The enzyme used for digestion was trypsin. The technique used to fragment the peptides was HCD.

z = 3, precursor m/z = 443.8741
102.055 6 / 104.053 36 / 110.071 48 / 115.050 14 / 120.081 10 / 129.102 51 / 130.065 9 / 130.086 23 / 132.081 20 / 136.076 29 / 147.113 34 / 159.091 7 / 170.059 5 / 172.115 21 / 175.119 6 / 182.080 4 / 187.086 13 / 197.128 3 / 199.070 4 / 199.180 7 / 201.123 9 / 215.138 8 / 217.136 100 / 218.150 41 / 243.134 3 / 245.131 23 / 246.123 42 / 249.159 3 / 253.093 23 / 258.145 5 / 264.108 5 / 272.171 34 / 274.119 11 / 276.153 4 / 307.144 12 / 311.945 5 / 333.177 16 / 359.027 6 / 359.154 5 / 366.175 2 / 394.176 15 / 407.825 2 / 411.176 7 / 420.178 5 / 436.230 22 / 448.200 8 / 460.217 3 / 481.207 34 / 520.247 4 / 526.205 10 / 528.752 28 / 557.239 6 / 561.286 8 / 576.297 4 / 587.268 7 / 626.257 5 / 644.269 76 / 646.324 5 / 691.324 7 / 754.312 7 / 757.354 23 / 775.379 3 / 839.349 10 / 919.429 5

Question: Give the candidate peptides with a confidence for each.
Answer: SWHDIDKDN(+0.98)AK
Confidence in the match: 99%

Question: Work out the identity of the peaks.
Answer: {"129.102": "y1-H2O", "110.071": "immonium H", "246.123": "a2", "218.150": "y2", "147.113": "y1", "528.752": "y9 2+", "130.086": "y1-NH3", "333.177": "y3", "274.119": "b2", "526.205": "b4", "201.123": "y2-NH3", "448.200": "y4", "754.312": "b6", "691.324": "y6", "411.176": "b3", "159.091": "immonium W", "919.429": "y8", "359.154": "internal DKD", "520.247": "y9-NH3 2+", "576.297": "y5", "460.217": "y8 2+", "366.175": "internal HDI"}
Apparently also in the isolation window: MLYSSC(+57.02)K/2 at m/z 444.70, with b2 245.131, y2 307.144, y3 394.176, y4 481.207, y5 644.269, y6 757.354